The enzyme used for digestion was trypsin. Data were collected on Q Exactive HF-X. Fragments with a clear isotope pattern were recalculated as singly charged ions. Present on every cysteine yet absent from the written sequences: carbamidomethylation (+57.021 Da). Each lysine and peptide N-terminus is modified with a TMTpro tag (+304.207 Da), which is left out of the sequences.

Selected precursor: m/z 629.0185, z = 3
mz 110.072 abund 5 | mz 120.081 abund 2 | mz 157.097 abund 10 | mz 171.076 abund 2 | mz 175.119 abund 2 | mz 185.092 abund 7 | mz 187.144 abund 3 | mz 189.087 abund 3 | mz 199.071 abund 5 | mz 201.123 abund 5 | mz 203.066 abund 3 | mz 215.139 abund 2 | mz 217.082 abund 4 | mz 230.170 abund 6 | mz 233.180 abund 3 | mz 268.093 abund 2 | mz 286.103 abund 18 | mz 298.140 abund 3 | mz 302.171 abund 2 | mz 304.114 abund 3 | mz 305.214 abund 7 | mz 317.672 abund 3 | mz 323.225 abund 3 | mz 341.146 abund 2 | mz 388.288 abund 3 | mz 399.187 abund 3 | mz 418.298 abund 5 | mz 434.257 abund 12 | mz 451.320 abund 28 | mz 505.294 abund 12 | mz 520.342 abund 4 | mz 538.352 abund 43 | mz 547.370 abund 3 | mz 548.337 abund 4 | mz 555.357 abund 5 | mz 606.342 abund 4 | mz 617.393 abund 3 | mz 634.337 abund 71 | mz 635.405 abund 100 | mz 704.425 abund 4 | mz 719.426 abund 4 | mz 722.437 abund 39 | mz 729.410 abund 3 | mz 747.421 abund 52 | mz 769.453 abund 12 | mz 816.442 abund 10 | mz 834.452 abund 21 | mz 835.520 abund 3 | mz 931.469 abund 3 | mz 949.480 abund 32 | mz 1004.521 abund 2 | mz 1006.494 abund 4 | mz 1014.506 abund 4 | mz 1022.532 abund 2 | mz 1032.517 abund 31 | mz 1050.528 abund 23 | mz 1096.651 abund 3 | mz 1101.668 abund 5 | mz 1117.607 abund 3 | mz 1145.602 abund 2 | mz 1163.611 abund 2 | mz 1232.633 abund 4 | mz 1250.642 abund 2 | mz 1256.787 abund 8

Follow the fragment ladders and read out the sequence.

A neutral mass of 1884.034 Da follows from the precursor at m/z 629.0185 with charge 3+.

For the y series, read from the C-terminus and start from water plus a proton (19.018):
y1 451.320: +432.302 = K(+304.21)
y2 538.352: +87.032 = S
y3 635.405: +97.053 = P
y4 722.437: +87.032 = S
y5 835.520: +113.083 = L/I
Delta (MH+ - last y): 1049.52 = a stretch that the mass alone does not identify

b ladder, starting at 1.007 for a proton, read from the N-terminus:
b1 434.257: +433.250 = E with the terminal +304.21
b2 505.294: +71.037 = A
b3 634.337: +129.043 = E
b4 747.421: +113.084 = L/I
b5 834.452: +87.031 = S
b6 949.480: +115.028 = D
b7 1050.528: +101.048 = T
b8 1163.611: +113.083 = L/I
b9 1250.642: +87.031 = S
Mass difference, last b ion to MH+ minus H2O: 616.39 = a stretch that the mass alone does not identify

Answer: the peptide is EAELSDTLSPSK, with calculated mass 1884.034 Da. Caveat: nothing in these steps tells L from I.

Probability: 99%
Matched peaks:
157.097	int. SP-CO
185.092	int. SP
187.144	int. TL-CO
189.087	int. DT-CO
199.071	int. DT-H2O
201.123	int. LS
203.066	int. SD
215.139	int. TL
217.082	int. DT
286.103	int. SDT-H2O
302.171	int. TLS
304.114	int. SDT
305.214	cleaved tag
434.257	b1
451.320	y1
505.294	b2
520.342	y2-H2O
538.352	y2
606.342	a3
617.393	y3-H2O
634.337	b3
635.405	y3
704.425	y4-H2O
719.426	a4
722.437	y4
729.410	b4-H2O
747.421	b4
816.442	b5-H2O
834.452	b5
835.520	y5
931.469	b6-H2O
949.480	b6
1022.532	a7
1032.517	b7-H2O
1050.528	b7
1145.602	b8-H2O
1163.611	b8
1232.633	b9-H2O
1250.642	b9